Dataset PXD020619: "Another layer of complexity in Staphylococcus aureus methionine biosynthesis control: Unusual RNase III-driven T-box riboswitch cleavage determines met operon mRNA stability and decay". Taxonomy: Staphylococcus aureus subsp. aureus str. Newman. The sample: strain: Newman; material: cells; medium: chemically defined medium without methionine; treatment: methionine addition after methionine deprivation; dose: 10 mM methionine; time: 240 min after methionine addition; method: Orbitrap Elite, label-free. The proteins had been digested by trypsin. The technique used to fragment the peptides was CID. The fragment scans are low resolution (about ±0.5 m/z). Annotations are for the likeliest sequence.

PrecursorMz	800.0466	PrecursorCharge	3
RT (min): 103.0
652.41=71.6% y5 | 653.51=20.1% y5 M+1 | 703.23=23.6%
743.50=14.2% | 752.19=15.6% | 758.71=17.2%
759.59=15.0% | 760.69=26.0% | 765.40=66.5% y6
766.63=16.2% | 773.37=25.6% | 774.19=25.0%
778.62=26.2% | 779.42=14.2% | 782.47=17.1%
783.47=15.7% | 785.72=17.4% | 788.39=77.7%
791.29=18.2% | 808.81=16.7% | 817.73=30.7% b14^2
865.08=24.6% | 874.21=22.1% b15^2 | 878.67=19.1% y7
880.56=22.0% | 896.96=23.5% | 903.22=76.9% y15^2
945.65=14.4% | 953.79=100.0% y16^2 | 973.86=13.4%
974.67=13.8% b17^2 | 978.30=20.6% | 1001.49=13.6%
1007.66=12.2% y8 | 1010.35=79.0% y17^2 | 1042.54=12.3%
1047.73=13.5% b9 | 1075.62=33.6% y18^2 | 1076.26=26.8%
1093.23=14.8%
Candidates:
  M[Oxidation]TMITPIDKNDDELLNSFER - likely
  MTM[Oxidation]ITPIDKNDDELLNSFER - unlikely